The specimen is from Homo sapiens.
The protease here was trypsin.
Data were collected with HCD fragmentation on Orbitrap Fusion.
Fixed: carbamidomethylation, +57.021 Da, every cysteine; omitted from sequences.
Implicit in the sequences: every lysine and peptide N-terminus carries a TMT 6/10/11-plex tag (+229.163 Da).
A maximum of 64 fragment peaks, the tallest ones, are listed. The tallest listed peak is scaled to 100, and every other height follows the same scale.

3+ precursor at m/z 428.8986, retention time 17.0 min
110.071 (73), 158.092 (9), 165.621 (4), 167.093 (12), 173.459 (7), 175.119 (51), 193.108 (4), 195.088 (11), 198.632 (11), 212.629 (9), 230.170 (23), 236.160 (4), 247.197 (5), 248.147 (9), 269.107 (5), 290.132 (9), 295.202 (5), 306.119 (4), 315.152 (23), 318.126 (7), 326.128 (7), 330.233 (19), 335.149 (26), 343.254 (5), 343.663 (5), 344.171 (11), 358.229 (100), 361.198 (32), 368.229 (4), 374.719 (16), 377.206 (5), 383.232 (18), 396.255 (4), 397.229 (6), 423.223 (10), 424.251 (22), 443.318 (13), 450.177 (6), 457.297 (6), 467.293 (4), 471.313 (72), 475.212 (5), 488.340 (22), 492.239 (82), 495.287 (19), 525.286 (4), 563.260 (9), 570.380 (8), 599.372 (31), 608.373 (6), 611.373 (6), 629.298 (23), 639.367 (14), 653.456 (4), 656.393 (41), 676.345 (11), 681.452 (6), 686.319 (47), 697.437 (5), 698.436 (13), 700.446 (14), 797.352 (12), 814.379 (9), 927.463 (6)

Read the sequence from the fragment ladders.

The neutral mass is 1283.674 Da for the 3+ precursor at m/z 428.8986.

From the C-terminus, the y series, with water plus one proton (19.018) as its origin:
y1 175.119: +156.101 = R
y2 361.198: +186.079 = W
y3 492.239: +131.041 = M
y4 629.298: +137.059 = H
y5 686.319: +57.021 = G
y6 814.379: +128.060 = Q
y7 927.463: +113.084 = L/I
Gap from the last y ion to MH+: 357.22 = Q with the terminal +229.16

With a proton (1.007) as the starting point, the b ladder from the N-terminus reads:
b1 358.229: +357.222 = Q with the terminal +229.16
b2 471.313: +113.084 = L/I
b3 599.372: +128.059 = Q
b4 656.393: +57.021 = G

We match the spectrum to QLQGHMWR, calculated mass 1283.676 Da. Telling L from I takes more than these masses.

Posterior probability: 99%
Peak assignments: imm H (110.07); y1-NH3 (158.09); int. GH-CO (167.09); y1 (175.12); int. GH (195.09); tag ion (230.17); int. HM (269.11); int. MW-CO (290.13); y4(2+) (315.15); int. MW (318.13); int. GHM (326.13); a1 (330.23); y5-NH3(2+) (335.15); y5(2+) (343.66); y2-NH3 (344.17); b1 (358.23); y2 (361.20); b5(2+) (397.23); prec-NH3(3+) (423.22); a2 (443.32); b2 (471.31); y3-NH3 (475.21); y3 (492.24); b3 (599.37); y4 (629.30); b4-NH3 (639.37); b4 (656.39); y5 (686.32); y6-NH3 (797.35); y6 (814.38); y7 (927.46)